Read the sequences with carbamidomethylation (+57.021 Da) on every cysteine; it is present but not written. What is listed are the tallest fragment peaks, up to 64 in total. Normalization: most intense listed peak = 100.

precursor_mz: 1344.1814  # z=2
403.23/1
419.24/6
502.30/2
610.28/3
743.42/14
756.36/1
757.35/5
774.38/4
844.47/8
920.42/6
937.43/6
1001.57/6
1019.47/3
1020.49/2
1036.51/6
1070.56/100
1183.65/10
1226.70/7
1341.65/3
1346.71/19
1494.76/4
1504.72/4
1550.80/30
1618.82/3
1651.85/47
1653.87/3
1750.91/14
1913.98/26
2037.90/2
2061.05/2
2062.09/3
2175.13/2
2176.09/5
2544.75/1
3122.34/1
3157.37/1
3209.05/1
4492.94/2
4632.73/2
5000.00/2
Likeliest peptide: VGNELNFYVTGFYIPETPLNPFR, 99%
Molecular formula: C128H183N29O35 | Explained intensity: 87% | Cleavages seen: 11 of 22 | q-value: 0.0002 | Neutral mass: 2686.348 Da
What each peak is:
y3+: 419.24
b6-NH3+: 610.28
y6+: 743.42
b7-H2O+: 756.36
b7-NH3+: 757.35
b7+: 774.38
y7+: 844.47
b8-NH3+: 920.42
b8+: 937.43
b9-NH3+: 1019.47
b9+: 1036.51
y9+: 1070.56
y10+: 1183.65
b12+: 1341.65
y11+: 1346.71
b13+: 1504.72
y13+: 1550.80
y14+: 1651.85
y15+: 1750.91
y16+: 1913.98
y17+: 2061.05

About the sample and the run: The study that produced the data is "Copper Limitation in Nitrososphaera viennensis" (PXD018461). The sample originates from Nitrososphaera viennensis EN76. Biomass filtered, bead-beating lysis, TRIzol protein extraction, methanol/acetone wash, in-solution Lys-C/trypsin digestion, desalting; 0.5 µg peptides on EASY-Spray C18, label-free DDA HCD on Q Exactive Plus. Sample details: strain: EN76; material: cells; treatment: copper limitation (TETA chelator); time: 13 days; extract: TRIzol protein extract. enzyme=trypsin. Instrument used: Q Exactive Plus. Fragments with a clear isotope pattern were recalculated as singly charged ions.